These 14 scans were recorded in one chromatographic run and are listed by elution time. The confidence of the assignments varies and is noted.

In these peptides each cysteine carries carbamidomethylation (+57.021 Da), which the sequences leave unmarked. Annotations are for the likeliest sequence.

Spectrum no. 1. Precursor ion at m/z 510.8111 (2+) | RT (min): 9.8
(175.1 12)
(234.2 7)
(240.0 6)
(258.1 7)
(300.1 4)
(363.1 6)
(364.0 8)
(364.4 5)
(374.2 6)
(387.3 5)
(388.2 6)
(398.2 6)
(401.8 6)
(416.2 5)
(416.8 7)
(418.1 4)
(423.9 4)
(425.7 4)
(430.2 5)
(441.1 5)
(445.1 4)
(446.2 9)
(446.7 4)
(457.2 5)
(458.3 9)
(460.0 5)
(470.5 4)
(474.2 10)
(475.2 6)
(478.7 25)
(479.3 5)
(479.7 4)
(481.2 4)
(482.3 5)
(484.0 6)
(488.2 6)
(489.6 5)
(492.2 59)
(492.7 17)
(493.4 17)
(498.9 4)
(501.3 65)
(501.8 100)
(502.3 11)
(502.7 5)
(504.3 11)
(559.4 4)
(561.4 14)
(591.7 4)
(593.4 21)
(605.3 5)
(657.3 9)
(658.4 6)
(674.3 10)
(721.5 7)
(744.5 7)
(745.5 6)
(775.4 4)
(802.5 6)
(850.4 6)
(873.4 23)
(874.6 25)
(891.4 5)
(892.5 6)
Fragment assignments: 175.1 = y1 +R, 446.2 = y4 +VAT, 559.4 = y5 +L, 873.4 = y8 +KSV, 363.1 = b3 +FKS, 674.3 = b6 +VLV, 445.1 = b4-NH3, 657.3 = b6-NH3, 501.8 = parent-H2O++
Possible sequences: {"FKSVLVATR": "90%", "AVEKPLHVK": "5%"}
Different peptides fit this precursor.
Chemical formula: C47H81N13O12; Theoretical neutral mass: 1019.6128 Da; Mass error: -5.0 ppm; Intensity explained: 26%; Bonds covered: 6 of 8; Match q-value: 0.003; Order not shown by the fragments: K2-S3, A7-T8

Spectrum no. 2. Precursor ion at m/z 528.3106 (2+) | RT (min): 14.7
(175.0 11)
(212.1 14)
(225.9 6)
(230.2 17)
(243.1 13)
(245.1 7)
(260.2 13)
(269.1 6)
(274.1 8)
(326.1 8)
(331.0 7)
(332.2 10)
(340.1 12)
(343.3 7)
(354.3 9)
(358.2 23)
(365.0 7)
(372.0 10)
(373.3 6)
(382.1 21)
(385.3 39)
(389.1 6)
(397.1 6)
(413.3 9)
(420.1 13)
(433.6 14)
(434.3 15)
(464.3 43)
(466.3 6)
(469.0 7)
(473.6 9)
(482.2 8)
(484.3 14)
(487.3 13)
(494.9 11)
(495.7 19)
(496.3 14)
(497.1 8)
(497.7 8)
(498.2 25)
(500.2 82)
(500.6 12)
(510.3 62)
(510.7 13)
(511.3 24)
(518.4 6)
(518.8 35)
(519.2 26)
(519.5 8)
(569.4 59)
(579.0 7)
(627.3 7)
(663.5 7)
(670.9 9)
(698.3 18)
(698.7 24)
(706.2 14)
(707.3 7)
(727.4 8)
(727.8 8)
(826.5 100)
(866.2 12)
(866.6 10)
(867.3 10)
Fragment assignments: 175.0 = y1 +R, 274.1 = y2 +V, 373.3 = y3 +V, 569.4 = y5 +PV, 826.5 = y7 +QE, 230.2 = b2 +TK, 358.2 = b3 +Q, 487.3 = b4 +E, 212.1 = b2-H2O, 518.8 = parent-H2O++
Possible sequences: {"TKQEPVVVR": "90%"}
Chemical formula: C46H82N14O14; Theoretical neutral mass: 1054.6135 Da; Mass error: -6.5 ppm; Intensity explained: 27%; Bonds covered: 6 of 8; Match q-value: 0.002; Order not shown by the fragments: T1-K2, P5-V6

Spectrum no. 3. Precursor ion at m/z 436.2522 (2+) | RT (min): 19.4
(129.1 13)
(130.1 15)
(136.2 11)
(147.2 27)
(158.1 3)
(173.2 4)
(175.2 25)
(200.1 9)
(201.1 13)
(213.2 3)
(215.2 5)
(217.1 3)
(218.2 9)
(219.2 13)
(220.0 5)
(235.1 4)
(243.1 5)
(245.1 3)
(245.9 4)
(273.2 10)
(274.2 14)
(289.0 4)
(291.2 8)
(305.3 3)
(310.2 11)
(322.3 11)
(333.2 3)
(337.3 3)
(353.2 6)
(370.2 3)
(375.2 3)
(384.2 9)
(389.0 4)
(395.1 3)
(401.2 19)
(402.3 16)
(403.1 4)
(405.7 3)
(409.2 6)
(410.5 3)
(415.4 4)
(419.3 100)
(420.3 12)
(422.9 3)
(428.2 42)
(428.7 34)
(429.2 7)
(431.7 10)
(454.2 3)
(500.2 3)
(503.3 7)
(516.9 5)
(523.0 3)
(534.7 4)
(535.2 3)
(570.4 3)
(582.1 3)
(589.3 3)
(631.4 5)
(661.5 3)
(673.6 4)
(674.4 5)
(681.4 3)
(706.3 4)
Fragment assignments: none
Possible sequences: unidentified

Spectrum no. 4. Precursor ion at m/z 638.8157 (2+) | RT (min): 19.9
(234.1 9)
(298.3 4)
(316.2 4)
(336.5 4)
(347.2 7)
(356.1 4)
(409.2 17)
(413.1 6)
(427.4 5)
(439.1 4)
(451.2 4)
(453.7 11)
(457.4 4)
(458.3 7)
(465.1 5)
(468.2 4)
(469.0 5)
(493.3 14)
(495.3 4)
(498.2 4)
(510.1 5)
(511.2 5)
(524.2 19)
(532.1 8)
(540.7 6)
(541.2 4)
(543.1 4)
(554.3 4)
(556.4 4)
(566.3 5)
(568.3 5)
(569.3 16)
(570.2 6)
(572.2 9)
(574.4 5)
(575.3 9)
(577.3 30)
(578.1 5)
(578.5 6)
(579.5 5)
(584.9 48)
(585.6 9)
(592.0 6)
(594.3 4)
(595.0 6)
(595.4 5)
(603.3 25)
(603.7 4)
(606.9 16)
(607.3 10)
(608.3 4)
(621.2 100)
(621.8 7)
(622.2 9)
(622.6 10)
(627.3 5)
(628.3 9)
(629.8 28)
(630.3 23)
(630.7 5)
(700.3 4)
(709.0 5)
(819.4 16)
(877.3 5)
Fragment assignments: 409.2 = y3 +SFR, 577.3 = y5 +PA, 819.4 = y8 +GGK, 532.1 = y10++ +ED, 603.3 = y12++ +AA, 458.3 = b5, 572.2 = b7 +GG, 700.3 = b8 +K, 629.8 = parent-H2O++, 578.1 = y5 M+1
Possible sequences: {"AAAEDGGKPASFR": "85%"}
Chemical formula: C54H85N17O19; Theoretical neutral mass: 1275.6208 Da; Mass error: -3.1 ppm; Intensity explained: 23%; Bonds covered: 6 of 12; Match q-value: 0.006; Order not shown by the fragments: E4-D5, P9-A10, S11-R13

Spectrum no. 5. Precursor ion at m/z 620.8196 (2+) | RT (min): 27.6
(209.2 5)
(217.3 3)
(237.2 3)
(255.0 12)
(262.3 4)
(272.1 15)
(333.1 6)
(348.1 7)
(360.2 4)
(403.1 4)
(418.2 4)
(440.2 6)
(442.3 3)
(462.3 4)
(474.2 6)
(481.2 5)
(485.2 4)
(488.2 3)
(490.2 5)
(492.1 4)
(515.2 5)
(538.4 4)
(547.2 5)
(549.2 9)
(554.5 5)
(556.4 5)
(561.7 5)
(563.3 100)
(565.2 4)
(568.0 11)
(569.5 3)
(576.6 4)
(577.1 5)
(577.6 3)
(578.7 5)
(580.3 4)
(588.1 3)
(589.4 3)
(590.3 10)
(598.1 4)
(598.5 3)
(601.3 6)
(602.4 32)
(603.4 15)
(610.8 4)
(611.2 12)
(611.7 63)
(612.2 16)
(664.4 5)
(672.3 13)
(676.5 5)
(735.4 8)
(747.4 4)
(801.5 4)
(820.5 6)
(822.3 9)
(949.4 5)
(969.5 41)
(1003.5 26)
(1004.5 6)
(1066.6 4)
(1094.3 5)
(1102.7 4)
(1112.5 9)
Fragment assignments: 601.3 = y7, 672.3 = y8 +A, 801.5 = y9 +E, 969.5 = y11 +PA, 485.2 = y11++, 563.3 = y12++ +R, 272.1 = b2 +DR, 440.2 = b4 +PA, 1066.6 = b12, 442.3 = y5-NH3, 255.0 = b2-NH3, 611.7 = parent-H2O++
Possible sequences: {"DRPAEAAAAAAAR": "90%"}
Chemical formula: C50H85N19O18; Theoretical neutral mass: 1239.6320 Da; Mass error: -5.9 ppm; Intensity explained: 44%; Bonds covered: 6 of 12; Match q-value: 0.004; Order not shown by the fragments: P3-A4

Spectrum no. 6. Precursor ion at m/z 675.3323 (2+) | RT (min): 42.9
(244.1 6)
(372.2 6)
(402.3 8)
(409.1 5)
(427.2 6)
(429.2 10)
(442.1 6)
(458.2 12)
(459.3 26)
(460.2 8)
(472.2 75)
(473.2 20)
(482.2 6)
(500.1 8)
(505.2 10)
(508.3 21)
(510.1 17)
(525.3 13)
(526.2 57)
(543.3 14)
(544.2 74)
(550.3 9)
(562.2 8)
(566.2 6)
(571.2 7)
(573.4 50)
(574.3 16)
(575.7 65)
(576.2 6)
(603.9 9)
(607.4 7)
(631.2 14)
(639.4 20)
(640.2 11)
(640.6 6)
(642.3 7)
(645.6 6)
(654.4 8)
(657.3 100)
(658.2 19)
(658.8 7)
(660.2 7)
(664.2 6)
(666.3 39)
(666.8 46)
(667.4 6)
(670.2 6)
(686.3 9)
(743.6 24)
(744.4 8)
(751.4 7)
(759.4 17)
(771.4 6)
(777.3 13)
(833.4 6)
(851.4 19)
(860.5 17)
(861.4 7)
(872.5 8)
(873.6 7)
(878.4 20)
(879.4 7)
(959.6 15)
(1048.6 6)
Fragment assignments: 472.2 = y4, 573.4 = y5 +T, 743.6 = y7 +AV, 872.5 = y8 +E, 959.6 = y9 +S, 607.4 = b6, 777.3 = b8 +AV, 878.4 = b9 +T, 654.4 = y6-H2O, 660.2 = b7-H2O, 759.4 = b8-H2O, 860.5 = b9-H2O, 666.8 = parent-H2O++, 473.2 = y4 M+1, 574.3 = y5 M+1, 744.4 = y7 M+1, 861.4 = b9-H2O M+1, 879.4 = b9 M+1
Possible sequences: {"MTSASEAVTPEVK": "75%"}

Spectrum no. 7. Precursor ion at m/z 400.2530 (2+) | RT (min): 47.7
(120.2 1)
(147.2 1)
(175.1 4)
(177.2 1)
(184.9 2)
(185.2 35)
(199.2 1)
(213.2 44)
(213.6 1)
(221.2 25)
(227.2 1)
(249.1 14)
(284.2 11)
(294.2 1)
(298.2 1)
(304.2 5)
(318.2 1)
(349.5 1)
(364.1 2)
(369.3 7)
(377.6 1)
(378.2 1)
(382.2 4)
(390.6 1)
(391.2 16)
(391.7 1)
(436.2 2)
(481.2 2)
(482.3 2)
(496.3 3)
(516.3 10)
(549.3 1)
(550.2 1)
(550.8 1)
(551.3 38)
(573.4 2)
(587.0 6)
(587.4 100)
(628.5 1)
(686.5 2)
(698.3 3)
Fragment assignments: 175.1 = y1 +R, 304.2 = y2 +E, 516.3 = y4 +LV, 587.4 = y5 +A, 686.5 = y6 +V, 213.2 = b2 +LV, 284.2 = b3 +A, 496.3 = b5 +LV, 185.2 = a2, 369.3 = a4, 391.2 = parent-H2O++
Possible sequences: {"LVALVER": "75%"}

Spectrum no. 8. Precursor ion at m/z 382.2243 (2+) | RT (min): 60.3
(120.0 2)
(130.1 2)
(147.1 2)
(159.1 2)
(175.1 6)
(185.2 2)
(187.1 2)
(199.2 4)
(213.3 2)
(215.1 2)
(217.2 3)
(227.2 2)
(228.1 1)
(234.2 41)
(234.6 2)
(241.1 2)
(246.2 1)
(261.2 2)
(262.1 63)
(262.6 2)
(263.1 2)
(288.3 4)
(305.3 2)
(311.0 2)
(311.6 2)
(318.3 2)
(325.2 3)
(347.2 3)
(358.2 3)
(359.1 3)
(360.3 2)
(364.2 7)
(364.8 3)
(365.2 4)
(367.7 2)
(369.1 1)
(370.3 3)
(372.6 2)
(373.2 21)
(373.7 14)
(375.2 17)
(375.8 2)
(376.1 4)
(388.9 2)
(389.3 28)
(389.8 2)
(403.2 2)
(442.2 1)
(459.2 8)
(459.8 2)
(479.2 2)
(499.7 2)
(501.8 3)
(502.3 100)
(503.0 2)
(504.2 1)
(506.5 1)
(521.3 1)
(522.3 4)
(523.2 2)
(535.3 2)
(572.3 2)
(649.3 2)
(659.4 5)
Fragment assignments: 175.1 = y1 +R, 262.1 = y2 +S, 375.2 = y3 +L, 522.3 = y4 +F, 389.3 = b4, 502.3 = b5 +L, 358.2 = y3-NH3, 373.2 = parent-H2O++, 523.2 = y4 M+1
Possible sequences: {"GALFLSR": "75%"}

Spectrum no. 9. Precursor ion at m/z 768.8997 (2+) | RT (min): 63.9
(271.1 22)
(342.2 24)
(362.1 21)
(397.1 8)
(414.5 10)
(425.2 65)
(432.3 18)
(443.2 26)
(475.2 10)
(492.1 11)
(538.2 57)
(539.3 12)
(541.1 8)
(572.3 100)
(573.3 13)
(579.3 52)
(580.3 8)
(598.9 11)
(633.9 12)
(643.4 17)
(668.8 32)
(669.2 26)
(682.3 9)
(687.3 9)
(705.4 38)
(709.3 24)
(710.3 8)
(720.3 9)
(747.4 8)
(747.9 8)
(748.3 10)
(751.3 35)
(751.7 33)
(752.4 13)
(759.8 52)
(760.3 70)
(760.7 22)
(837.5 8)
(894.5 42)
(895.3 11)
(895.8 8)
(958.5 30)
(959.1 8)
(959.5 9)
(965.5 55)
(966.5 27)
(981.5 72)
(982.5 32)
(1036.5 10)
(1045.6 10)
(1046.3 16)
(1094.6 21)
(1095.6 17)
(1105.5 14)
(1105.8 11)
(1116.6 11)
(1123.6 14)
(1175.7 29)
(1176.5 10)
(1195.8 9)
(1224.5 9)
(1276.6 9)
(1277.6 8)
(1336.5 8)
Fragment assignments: none
Possible sequences: no reliable match

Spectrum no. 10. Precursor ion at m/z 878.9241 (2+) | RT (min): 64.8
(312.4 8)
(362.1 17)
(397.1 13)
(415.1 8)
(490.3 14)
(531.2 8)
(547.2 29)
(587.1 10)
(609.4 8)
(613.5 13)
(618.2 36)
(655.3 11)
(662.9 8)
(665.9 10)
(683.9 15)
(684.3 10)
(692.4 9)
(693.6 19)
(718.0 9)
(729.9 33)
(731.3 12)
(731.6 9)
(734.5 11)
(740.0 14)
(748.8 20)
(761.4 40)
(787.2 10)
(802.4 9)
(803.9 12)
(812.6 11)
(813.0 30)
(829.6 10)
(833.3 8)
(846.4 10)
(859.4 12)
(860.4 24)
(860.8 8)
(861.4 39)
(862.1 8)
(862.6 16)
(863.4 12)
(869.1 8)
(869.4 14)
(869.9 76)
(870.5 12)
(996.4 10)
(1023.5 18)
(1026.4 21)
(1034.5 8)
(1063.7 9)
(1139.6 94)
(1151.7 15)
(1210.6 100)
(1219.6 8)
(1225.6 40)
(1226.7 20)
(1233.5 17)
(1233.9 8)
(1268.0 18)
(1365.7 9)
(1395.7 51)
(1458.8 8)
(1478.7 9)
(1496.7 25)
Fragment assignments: none
Possible sequences: no peptide assigned

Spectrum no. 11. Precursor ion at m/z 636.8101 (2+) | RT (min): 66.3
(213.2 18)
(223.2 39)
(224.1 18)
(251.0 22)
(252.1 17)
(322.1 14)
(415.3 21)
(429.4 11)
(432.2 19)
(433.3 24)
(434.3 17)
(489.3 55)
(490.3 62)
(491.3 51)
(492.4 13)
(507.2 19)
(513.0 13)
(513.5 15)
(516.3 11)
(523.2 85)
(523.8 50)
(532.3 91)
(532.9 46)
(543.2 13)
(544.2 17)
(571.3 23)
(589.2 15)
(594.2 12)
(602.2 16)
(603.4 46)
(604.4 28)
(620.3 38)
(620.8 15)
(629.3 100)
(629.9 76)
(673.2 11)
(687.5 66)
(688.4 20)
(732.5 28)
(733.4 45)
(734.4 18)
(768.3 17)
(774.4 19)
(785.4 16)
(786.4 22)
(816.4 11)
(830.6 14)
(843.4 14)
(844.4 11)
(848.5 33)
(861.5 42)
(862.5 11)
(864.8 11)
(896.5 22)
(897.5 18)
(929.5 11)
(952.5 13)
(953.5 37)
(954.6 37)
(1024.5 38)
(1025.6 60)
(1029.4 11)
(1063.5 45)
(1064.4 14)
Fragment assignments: none
Possible sequences: no confident match

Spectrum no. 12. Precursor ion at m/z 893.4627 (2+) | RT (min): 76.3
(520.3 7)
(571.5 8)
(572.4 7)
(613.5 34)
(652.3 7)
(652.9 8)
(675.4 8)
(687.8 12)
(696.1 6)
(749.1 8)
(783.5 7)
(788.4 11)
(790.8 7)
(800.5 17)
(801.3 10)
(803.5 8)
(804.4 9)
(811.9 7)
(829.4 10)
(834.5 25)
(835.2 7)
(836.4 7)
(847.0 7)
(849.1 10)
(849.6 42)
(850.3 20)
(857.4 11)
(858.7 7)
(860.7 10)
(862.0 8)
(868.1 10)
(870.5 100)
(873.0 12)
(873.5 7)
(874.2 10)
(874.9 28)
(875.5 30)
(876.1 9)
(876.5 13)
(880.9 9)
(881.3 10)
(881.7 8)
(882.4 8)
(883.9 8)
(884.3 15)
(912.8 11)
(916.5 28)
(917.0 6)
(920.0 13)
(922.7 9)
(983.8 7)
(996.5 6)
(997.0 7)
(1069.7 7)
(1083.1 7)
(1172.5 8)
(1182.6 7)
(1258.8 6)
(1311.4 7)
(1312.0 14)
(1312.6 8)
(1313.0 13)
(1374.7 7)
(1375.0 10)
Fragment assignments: 520.3 = y5, 870.5 = y9, 1182.6 = y12 +AQL, 675.4 = b6, 803.5 = b7 +Q, 916.5 = b8 +L, 996.5 = b9-NH3, 884.3 = parent-H2O++
Possible sequences: {"LQSFQAQLPPGVSNSGR": "55%"}

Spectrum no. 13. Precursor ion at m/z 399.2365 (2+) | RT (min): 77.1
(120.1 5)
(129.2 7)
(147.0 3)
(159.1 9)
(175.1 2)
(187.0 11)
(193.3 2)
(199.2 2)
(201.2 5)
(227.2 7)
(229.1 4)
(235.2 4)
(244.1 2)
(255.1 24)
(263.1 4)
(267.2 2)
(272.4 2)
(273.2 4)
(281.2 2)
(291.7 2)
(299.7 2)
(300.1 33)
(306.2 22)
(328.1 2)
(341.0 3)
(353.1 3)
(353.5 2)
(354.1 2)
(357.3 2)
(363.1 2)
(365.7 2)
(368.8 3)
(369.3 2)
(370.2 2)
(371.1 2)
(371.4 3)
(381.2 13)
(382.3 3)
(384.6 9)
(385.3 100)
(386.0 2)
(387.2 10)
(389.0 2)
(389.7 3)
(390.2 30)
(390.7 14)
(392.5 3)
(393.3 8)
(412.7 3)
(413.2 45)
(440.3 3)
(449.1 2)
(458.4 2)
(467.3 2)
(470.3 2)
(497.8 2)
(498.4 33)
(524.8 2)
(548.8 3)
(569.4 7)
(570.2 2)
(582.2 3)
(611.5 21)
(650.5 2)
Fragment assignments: 175.1 = y1 +R, 385.3 = y3 +LP, 498.4 = y4 +L, 569.4 = y5 +A, 229.1 = b2 +MP, 300.1 = b3 +A, 413.2 = b4 +L, 255.1 = y2-NH3, 201.2 = a2, 390.2 = parent-H2O++, 570.2 = y5 M+1
Possible sequences: {"MPALLPR": "65%"}

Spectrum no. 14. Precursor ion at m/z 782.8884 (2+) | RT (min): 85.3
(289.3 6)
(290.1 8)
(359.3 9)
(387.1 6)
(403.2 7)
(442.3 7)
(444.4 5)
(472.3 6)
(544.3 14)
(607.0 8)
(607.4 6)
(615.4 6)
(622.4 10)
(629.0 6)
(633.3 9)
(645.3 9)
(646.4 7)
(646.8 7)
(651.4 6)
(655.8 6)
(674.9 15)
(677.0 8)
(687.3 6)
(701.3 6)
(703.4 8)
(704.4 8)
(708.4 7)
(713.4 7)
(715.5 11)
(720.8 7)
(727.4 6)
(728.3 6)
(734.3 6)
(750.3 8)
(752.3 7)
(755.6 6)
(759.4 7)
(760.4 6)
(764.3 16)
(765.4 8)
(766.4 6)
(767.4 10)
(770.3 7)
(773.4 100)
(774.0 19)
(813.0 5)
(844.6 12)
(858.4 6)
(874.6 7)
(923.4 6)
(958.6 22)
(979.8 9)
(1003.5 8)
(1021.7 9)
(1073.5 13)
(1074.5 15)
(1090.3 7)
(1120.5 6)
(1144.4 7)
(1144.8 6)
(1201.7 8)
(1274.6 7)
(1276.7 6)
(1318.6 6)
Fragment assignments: 289.3 = y3 +AAK, 544.3 = y6 +AAL, 645.3 = y7 +T, 773.4 = y8 +Q, 844.6 = y9 +A, 958.6 = y10 +N, 1201.7 = y12 +GW, 674.9 = y13++ +F, 607.4 = b5, 1021.7 = b9, 1276.7 = b12 +AAL, 403.2 = b4-H2O, 703.4 = b6-H2O, 704.4 = b6-NH3, 1003.5 = b9-H2O, 1074.5 = b10-H2O, 764.3 = a7, 774.0 = parent-H2O++
Possible sequences: {"TDFGWNAQTAALAAK": "99%"}
Chemical formula: C70H105N19O22; Theoretical neutral mass: 1563.7682 Da; Mass error: -3.8 ppm; Intensity explained: 47%; Bonds covered: 8 of 14; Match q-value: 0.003; Order not shown by the fragments: T1-D2, G4-W5, A10-L12, A13-K15

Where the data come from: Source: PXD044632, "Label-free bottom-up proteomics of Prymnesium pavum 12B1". Organism(s): Prymnesium parvum. Sample details: strain: 12B1; material: lyophilized cell pellet; extract: tryptic peptides (urea/SDS lysate). The protease here was trypsin. The instrument in this experiment was Orbitrap Fusion; ions were fragmented by CID. Low-resolution MS/MS; allow 0.5 m/z on fragment masses.